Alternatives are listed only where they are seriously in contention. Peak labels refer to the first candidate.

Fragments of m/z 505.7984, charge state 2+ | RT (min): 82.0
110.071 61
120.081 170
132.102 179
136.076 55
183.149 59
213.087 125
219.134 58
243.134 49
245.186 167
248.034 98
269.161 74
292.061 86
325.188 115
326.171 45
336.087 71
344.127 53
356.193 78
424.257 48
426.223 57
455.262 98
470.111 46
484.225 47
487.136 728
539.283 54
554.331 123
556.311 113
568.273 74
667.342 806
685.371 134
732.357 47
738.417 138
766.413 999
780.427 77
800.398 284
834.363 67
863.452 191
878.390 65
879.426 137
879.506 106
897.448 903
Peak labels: 132.102 is y1 +I; 245.186 is y2 +L; 325.188 is b4; 424.257 is b5 +V; 667.342 is b7 +NE; 766.413 is b8 +V; 738.417 is a8; 539.283 is int(PVNEV)
Best hit: VAGPVNEVLI
How sure: 65%
Other candidates: VPVQDQVLL (25%)
More than one sequence is compatible with the scan.
Measured neutral mass: 1009.582 Da
Likely co-fragmented peptide: LPDMVVSHL, 2+, precursor 505.77. Ions: 269.161 is y2; 326.171 is b3; 356.193 is y3; 455.262 is y4; 554.331 is y5; 685.371 is y6; 800.398 is y7; 897.448 is y8

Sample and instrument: Species sampled: Homo sapiens. Sample details: material: primary tumor tissue (large intestine); clinical group: colorectal adenocarcinoma; extract: HLA class I peptides (W6/32 immunoprecipitation). Prep note: protease digestion skipped. The instrument was Orbitrap Ascend.